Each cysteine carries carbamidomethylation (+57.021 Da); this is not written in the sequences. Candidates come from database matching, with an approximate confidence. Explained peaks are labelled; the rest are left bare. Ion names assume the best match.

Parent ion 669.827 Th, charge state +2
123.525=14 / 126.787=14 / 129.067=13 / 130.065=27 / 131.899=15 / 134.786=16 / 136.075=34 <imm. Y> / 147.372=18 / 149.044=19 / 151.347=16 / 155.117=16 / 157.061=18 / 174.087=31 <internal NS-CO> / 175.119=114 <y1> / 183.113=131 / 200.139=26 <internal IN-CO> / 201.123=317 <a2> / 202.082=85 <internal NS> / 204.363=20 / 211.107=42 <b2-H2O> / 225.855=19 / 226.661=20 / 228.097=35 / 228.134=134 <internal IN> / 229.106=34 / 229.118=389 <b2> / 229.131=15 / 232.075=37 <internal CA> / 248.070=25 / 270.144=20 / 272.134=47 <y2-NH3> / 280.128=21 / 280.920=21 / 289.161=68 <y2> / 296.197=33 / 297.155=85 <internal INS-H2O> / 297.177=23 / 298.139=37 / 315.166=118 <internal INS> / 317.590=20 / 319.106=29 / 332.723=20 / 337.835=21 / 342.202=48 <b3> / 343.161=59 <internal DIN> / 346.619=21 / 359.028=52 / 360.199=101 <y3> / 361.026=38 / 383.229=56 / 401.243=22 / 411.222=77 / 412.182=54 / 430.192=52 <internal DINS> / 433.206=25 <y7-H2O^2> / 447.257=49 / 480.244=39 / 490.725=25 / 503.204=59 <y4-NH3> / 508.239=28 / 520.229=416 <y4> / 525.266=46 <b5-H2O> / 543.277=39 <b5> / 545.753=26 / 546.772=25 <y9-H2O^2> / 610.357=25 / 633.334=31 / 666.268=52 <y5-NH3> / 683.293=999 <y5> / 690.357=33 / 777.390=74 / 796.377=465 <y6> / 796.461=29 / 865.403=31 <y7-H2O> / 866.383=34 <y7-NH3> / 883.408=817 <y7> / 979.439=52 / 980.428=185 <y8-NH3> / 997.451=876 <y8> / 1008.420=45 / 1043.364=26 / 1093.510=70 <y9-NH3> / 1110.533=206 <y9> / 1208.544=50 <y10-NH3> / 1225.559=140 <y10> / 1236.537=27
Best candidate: LDINSLYCANR
Certainty: very strong
PTMs: only the fixed ones
Molecular formula: C56H91N17O19S
Cleavages seen: 10 of 10
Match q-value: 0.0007

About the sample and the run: Digestion was done with trypsin. Analysis was carried out on Orbitrap Fusion.